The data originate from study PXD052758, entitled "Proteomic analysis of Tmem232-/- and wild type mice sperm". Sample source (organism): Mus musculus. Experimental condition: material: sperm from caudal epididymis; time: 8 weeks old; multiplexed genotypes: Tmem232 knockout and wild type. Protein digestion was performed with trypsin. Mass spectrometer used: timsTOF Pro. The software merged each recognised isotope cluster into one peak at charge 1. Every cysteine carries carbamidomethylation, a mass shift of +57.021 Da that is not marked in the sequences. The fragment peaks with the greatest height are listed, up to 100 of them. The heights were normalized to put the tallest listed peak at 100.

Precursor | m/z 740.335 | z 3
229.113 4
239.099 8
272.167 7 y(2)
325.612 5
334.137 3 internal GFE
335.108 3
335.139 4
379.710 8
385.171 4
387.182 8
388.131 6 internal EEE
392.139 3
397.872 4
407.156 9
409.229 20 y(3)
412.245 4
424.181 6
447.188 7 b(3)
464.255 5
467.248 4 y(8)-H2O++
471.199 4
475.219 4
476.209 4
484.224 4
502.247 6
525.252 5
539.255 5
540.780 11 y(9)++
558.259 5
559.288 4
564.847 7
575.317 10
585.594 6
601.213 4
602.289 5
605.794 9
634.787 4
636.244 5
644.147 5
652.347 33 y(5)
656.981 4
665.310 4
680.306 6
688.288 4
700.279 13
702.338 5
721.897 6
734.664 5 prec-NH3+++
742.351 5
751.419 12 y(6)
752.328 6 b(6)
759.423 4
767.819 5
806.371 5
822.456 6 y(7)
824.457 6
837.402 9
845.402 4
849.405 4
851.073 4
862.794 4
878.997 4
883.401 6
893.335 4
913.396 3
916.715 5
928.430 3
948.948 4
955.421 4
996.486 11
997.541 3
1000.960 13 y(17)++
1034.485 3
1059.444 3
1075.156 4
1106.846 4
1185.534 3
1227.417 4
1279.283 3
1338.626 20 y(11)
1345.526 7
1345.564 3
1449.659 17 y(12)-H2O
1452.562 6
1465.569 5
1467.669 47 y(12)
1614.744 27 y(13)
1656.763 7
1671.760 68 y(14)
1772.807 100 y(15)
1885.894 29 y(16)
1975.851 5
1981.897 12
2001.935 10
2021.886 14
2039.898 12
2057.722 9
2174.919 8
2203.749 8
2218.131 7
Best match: W(+31.99)DLTGFEEEEEAVKDHPR
Posterior probability: 90%
PTMs: dioxidation on W1
Share of listed intensity explained: 50%
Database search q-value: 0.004
Protein: Anoctamin-1 (Ano1, Q8BHY3)
Location: 438-455
Order not shown by the fragments: K14-D15, P17-R18